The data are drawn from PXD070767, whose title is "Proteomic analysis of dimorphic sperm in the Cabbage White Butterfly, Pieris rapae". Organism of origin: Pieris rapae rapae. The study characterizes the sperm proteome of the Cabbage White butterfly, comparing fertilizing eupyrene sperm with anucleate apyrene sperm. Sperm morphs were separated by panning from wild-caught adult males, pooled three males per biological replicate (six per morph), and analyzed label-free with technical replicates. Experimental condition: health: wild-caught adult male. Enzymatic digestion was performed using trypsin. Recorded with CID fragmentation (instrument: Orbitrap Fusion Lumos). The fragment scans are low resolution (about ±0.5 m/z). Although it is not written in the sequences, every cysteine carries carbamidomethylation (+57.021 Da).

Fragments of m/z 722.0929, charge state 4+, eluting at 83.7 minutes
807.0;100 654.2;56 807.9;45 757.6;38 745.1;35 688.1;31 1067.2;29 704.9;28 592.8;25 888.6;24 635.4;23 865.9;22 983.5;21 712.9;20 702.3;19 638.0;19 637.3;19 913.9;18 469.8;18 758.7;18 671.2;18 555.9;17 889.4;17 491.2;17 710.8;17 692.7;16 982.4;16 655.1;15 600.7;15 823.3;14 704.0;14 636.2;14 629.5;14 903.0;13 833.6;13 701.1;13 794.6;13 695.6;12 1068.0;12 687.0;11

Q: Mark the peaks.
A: b8++ = 469.8, y5 = 491.2, y10++ = 555.9, b11++ or b16+++ = 635.4, y6-NH3 or y11++ = 637.3, y6 = 654.2, y6 iso1 = 655.1, y12++ = 687.0, b12++ = 692.7, b19+++ = 745.1, b13++ = 757.6, b14++ = 807.0, b15++ = 888.6, y9 = 982.4, b18++ = 1067.2

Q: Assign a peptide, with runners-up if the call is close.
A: FAHAHNLFIFADEVYQDNVYAEGSK [0.99]

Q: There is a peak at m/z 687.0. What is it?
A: m/z 687.0: y12++, the last 12 residues (VYQDNVYAEGSK), charge 2+.

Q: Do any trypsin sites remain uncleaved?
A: No site was missed.